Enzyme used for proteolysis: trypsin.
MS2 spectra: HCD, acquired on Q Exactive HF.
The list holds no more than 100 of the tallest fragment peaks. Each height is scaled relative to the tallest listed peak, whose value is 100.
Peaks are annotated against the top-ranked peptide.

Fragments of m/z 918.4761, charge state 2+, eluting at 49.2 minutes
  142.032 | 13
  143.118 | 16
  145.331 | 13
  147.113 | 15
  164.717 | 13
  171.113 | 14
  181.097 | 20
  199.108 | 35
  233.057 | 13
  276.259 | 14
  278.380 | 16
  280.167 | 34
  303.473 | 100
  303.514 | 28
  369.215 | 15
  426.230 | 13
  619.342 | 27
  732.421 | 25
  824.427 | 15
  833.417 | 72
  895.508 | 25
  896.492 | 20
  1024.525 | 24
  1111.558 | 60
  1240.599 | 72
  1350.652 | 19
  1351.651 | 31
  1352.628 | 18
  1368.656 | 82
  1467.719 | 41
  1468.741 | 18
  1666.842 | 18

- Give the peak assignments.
  a2 = 143.118, y1 = 147.113, b2 = 171.113, int(PT-18) = 181.097, int(PT) = 199.108, b4 = 369.215, int(PTVQ) = 426.230, y6 = 619.342, y7 = 732.421, y15^2 = 833.417, y9 = 1024.525, y10 = 1111.558, y11 = 1240.599, y12-18 = 1350.652, y12-18 iso1 = 1351.651, y12 = 1368.656, y13 = 1467.719

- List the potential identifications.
  #1 AVPTVQESEYLNTLGSK	near certain

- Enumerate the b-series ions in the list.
  b2 and b4.